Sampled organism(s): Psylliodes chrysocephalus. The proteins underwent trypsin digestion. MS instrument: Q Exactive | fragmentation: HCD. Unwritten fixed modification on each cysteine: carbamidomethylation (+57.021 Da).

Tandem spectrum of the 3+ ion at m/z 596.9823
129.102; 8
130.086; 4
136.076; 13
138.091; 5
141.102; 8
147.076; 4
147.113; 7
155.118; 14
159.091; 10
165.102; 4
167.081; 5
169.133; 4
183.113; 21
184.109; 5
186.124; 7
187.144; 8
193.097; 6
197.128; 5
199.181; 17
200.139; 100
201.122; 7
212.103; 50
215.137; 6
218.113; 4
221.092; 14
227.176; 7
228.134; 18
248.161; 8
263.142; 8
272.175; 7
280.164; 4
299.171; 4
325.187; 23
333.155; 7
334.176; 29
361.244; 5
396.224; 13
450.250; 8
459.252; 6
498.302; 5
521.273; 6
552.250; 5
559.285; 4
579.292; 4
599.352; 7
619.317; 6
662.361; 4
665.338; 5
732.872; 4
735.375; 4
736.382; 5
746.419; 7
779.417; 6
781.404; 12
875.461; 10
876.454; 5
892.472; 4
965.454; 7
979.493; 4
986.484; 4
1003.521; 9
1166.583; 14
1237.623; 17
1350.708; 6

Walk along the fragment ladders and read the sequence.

Since the precursor at m/z 596.9823 has charge 3+, its neutral mass is 1787.925 Da.

y series, reading in from the C-terminus, initial value water plus a proton (19.018):
y1 147.113: +128.095 = K
y2 248.161: +101.048 = T
y3 361.244: +113.083 = L/I
y4 498.302: +137.058 = H
y5 599.352: +101.050 = T
y6 746.419: +147.067 = F
y7 875.461: +129.042 = E
y8 1003.521: +128.060 = Q
y9 1166.583: +163.062 = Y
y10 1237.623: +71.040 = A
y11 1350.708: +113.085 = L/I
From the end of the y ladder to the whole peptide (MH+): 438.22 = a gap, not read here

Series: b; read from: N-terminus; start: a proton (1.007):
b2 228.134: +227.127 = a mass that would fit A + R, or L/I + N, or Q + V
b3 325.187: +97.053 = P

Between the cleavages of b 325.187 and y 1350.708, by the precursor mass: 114.04 = N

Sequence with mass gaps: {227.127}PNLAYQEFTHLTK. L is written for L/I.

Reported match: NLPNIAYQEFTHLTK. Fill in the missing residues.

227.127 Da is NL, whose residues add up to 227.127.
Whole peptide: calculated 1787.921 Da, measured 1787.925.

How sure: near certain, 99%
Annotated peaks:
| m/z | ion |
|---|---|
| 200.139 | a2+ |
| 212.103 | int(PN) |
| 325.187 | b3+ |
| 228.134 | b2+ |
| 1237.623 | y10+ |
| 1166.583 | y9+ |
| 396.224 | int(PNIA) |
| 136.076 | imm(Y) |
| 781.404 | y13++ |
| 875.461 | y7+ |
| 1003.521 | y8+ |
| 129.102 | y1-H2O+ |
| 187.144 | int(LT-CO) |
| 248.161 | y2+ |
| 147.113 | y1+ |
| 746.419 | y6+ |
| 599.352 | y5+ |
| 521.273 | y13+++ |
| 215.137 | int(LT) |
| 1350.708 | y11+ |
| 619.317 | y10++ |
| 361.244 | y3+ |
| 498.302 | y4+ |
| 197.128 | int(LT-H2O) |
| 184.109 | int(PN-CO) |
| 732.872 | y12++ |
| 299.171 | int(NIA) |
| 130.086 | y1-NH3+ |
| 559.285 | int(PNIAY) |